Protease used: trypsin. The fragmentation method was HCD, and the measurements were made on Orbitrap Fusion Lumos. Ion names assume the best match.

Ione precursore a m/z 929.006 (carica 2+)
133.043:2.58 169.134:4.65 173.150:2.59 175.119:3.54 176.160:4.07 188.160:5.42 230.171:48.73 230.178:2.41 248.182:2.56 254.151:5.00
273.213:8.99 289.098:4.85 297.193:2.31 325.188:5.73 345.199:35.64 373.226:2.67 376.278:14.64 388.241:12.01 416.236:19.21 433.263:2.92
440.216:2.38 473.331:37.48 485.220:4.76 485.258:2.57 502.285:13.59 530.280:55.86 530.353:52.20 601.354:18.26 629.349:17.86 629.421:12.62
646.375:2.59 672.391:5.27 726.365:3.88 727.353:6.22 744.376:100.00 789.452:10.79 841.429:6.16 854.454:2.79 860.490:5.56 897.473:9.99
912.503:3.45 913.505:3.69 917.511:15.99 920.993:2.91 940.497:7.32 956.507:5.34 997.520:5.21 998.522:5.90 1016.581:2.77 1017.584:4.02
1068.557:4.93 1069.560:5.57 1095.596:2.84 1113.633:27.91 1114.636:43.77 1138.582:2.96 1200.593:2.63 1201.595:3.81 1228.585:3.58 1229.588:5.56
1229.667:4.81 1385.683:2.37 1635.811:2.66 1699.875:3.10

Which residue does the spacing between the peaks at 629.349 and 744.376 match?
Difference 115.027, in line with aspartate (D) (residue mass 115.027).

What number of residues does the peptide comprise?
Length: 14 residues.

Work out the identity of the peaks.
m/z 376.278: y1
m/z 473.331: y2
m/z 530.353: y3
m/z 629.421: y4
m/z 789.452: y5
m/z 860.490: y6
m/z 917.511: y7
m/z 1016.581: y8
m/z 1113.633: y9
m/z 345.199: b1
m/z 416.236: b2
m/z 530.280: b3
m/z 629.349: b4
m/z 744.376: b5
m/z 841.429: b6
m/z 940.497: b7
m/z 997.520: b8
m/z 1068.557: b9
m/z 1228.585: b10
m/z 726.365: b5-H2O
m/z 727.353: b5-NH3
m/z 388.241: a2
m/z 502.285: a3
m/z 601.354: a4
m/z 912.503: a7
m/z 1200.593: a10
m/z 254.151: PVG internal
m/z 289.098: GAC[+57.0215] internal
m/z 325.188: PVGA internal
m/z 485.220: PVGAC[+57.0215] internal
m/z 133.043: imm C(cam)
m/z 230.171: whole tag
m/z 913.505: a7 iso1
m/z 998.522: b8 iso1
m/z 1069.560: b9 iso1
m/z 1201.595: a10 iso1

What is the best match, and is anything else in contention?
[+229.1629]-DANVDPVGAC[+57.0215]VGPK[+229.1629]
Confidence in the match: very strong
Other candidates: none

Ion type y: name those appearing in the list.
y1, y2, y3, y4, y5, y6, y7, y8 and y9.

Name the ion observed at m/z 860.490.
m/z 860.490 represents y6, namely the last 6 residues (ACVGPK), charge 1+.

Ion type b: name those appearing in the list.
b1, b2, b3, b4, b5, b6, b7, b8, b9 and b10.